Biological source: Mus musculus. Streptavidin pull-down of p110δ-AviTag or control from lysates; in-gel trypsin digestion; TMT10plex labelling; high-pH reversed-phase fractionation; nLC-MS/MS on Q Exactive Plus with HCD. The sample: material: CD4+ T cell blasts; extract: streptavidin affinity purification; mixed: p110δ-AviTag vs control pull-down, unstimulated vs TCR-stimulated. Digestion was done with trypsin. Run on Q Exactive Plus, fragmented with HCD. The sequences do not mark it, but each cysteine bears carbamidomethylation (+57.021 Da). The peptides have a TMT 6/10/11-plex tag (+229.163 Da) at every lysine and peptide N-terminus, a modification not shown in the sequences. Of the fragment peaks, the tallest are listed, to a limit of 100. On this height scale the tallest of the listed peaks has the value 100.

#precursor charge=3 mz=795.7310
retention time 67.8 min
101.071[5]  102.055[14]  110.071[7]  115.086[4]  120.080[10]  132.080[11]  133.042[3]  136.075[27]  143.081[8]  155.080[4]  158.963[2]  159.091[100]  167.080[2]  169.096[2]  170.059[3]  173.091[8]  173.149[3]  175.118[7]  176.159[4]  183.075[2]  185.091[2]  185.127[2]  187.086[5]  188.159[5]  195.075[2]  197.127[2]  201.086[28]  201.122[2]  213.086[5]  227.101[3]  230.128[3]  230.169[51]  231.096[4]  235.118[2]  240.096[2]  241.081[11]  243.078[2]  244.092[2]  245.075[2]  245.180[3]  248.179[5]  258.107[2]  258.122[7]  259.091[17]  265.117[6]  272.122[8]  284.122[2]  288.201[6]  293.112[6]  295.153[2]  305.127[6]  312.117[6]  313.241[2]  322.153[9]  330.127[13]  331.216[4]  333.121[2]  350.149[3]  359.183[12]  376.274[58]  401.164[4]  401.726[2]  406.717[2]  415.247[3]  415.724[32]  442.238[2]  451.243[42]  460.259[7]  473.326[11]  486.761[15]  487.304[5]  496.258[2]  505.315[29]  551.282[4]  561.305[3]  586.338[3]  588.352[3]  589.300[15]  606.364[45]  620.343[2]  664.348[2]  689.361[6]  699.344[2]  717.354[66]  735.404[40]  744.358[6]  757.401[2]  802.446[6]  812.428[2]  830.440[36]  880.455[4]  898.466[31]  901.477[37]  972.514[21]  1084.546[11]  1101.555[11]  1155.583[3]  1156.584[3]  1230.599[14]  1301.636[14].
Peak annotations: y1 +K = 376.274; y2 +E = 505.315; y3 +T = 606.364; y4 +E = 735.404; y5 +Y = 898.466; y6 +W = 1084.546; y7 +A = 1155.583; b1 +T = 331.216; b2 +E = 460.259; b3 +E = 589.300; b4 +Q = 717.354; b5 +I = 830.440; b6 +A = 901.477; b7 +A = 972.514; b8 +E = 1101.555; b9 +E = 1230.599; b10 +A = 1301.636; y2-H2O = 487.304; y3-H2O = 588.352; y5-H2O = 880.455; b4-H2O = 699.344; b5-H2O = 812.428; a3 = 561.305; a4 = 689.361; a5 = 802.446; internal-AA-CO = 115.086; internal-AA = 143.081; internal-AE-CO = 173.091; internal-AE-H2O = 183.075; internal-IA = 185.127; internal-AE = 201.086; internal-ET-H2O = 213.086; internal-AW-CO = 230.128; internal-ET = 231.096; internal-EQ-H2O = 240.096; internal-EE-H2O = 241.081; internal-EQ = 258.107; internal-AW = 258.122; internal-EE = 259.091; internal-YE-CO = 265.117; internal-AAE = 272.122; internal-YE = 293.112; internal-AEE-H2O = 312.117; internal-WY-CO = 322.153; internal-AEE = 330.127; internal-WY = 350.149; internal-AAEE = 401.164; imm(Q) = 101.071; imm(E) = 102.055; imm(Y) = 136.075; imm(W) = 159.091; cleaved tag = 230.169; y7 isotope = 1156.584
Candidates, best first:
  TEEQIAAEEAWYETEK - confident, 99%
Mods: only the fixed ones; Bonds covered: 15 of 15; Taxon: Mus musculus; Observed mass: 2384.171 Da; Order taken from the database: none